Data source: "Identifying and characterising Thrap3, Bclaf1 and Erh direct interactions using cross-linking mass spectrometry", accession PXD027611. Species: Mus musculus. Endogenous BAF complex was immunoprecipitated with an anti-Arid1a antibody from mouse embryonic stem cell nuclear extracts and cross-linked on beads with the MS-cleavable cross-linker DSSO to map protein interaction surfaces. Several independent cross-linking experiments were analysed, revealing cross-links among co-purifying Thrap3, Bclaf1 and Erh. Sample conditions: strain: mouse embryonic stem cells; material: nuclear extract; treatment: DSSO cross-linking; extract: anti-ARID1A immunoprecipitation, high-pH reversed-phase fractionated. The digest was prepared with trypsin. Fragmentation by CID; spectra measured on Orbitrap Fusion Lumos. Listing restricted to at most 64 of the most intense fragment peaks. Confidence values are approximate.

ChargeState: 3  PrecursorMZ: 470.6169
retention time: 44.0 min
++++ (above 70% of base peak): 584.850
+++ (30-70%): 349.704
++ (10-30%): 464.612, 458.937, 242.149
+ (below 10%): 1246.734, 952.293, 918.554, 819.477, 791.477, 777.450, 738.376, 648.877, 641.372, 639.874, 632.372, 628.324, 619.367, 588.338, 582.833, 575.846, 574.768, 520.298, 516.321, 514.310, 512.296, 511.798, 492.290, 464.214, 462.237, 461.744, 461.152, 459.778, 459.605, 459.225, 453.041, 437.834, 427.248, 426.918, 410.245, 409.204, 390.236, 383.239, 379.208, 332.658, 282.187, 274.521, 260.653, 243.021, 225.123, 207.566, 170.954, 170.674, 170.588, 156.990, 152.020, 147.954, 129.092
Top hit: IQHIVSLVHHVK
How sure: 99%
Modifications: none; Formula: C65H108N20O15; Theoretical neutral mass: 1408.8303 Da; Precursor error: -1.0 ppm; Matched intensity: 62%; Bonds covered: 10 of 11; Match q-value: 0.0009; Termini: one end was not made by the enzyme; Order not shown by the fragments: S6-L7
Fragment assignments: 225.123 is b2-NH3; 242.149 is b2; 260.653 is y4++; 379.208 is b3; 383.239 is y3; 390.236 is y10+++; 410.245 is y7++; 459.778 is y8++; 464.612 is parent-H2O+++; 492.290 is b4; 514.310 is b9++; 516.321 is y9++; 520.298 is y4; 575.846 is y10-H2O++; 582.833 is b10++; 584.850 is y10++; 619.367 is y5; 632.372 is b11++; 639.874 is y11-H2O++; 648.877 is y11++; 791.477 is b7; 819.477 is y7; 918.554 is y8